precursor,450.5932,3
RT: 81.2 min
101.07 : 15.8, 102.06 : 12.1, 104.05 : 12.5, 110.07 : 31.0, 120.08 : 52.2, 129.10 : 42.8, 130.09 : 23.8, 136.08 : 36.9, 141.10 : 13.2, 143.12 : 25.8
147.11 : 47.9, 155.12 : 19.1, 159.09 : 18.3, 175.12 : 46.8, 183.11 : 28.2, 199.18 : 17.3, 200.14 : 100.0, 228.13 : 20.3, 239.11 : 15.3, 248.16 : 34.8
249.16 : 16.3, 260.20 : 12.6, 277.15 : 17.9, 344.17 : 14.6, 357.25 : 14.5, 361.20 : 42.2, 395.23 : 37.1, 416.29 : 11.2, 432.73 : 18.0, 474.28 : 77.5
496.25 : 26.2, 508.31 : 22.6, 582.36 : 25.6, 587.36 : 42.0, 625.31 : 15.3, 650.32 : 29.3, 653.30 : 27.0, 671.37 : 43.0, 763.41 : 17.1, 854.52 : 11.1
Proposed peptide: AVTHSPGIIIWR, probability 99%
Formula: C63H100N18O15 | Monoisotopic mass: 1348.7616 Da | Precursor error: -2.8 ppm | Matched intensity: 34% | Backbone bonds with an ion: 6 of 11 | Protein match: Advillin (AVIL, A0A671YD41) | Residues: 9-20 | Order not shown by the fragments: A1-S5, P6-G7
Labelled peaks: 474.28 is y3, 175.12 is y1, 361.20 is y2, 587.36 is y4, 110.07 is immonium H, 650.32 is b7, 496.25 is b5, 143.12 is a2, 159.09 is immonium W, 763.41 is b8, 344.17 is y2-17, 854.52 is y7

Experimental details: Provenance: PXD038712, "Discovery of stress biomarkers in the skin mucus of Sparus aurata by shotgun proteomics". Biological source: Sparus aurata. Recorded for this sample: material: skin mucus; treatment: hypoxia. Enzyme used for proteolysis: trypsin. Spectra were acquired on Q Exactive.